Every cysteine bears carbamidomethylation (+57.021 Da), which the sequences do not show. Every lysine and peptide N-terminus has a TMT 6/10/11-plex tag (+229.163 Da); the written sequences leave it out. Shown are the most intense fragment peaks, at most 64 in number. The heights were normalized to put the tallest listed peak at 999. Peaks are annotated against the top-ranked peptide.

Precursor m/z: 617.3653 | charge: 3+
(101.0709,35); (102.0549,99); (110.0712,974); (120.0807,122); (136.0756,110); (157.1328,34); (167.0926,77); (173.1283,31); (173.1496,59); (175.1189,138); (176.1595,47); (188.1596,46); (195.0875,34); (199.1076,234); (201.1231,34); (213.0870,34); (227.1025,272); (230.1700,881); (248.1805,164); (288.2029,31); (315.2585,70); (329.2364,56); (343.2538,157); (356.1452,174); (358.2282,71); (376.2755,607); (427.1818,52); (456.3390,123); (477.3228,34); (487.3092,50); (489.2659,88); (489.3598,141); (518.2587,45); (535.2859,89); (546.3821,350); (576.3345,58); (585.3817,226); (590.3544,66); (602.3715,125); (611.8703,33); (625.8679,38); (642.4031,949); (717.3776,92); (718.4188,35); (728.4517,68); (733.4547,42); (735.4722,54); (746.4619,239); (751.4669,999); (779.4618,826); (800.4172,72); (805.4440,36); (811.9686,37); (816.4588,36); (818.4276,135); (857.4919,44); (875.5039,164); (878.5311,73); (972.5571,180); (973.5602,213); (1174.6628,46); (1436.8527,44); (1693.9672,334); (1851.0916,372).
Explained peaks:
- 102.0549: immonium E
- 110.0712: immonium H
- 167.0926: internal GH-CO
- 195.0875: internal GH
- 199.1076: internal PE-CO
- 227.1025: internal PE
- 230.1700: intact tag
- 315.2585: a(1)
- 343.2538: b(1)
- 356.1452: internal PEE
- 376.2755: y(1)
- 427.1818: internal PEEA
- 456.3390: b(2)
- 489.3598: y(2)
- 546.3821: y(3)
- 585.3817: b(3)
- 642.4031: b(4)
- 728.4517: y(5)-H2O
- 746.4619: y(5)
- 751.4669: a(5)
- 779.4618: b(5)
- 857.4919: y(6)-H2O
- 875.5039: y(6)
- 878.5311: b(6)
- 972.5571: y(7)
- 973.5602: y(7) 13C
Top hit: LLEGHVPEEAGLK
Reliability: almost certain, 99%
Lower-ranked matches: n/a
PTMs: only the fixed ones
Backbone bonds with an ion: 11 of 12
Protein match: Protein AHNAK2 (AHNAK2, Q8IVF2)
Organism: Homo sapiens
Measured neutral mass: 1849.074 Da

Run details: organism=Homo sapiens. Sample details: material: esophageal biopsy; multiplexed: Barrett's esophagus, paired adjacent normal and non-Barrett's control biopsies. The protease here was trypsin. Recorded on Q Exactive HF-X. Peaks come from MaxQuant's processed lists, in which most multiply charged fragments are given as 1+.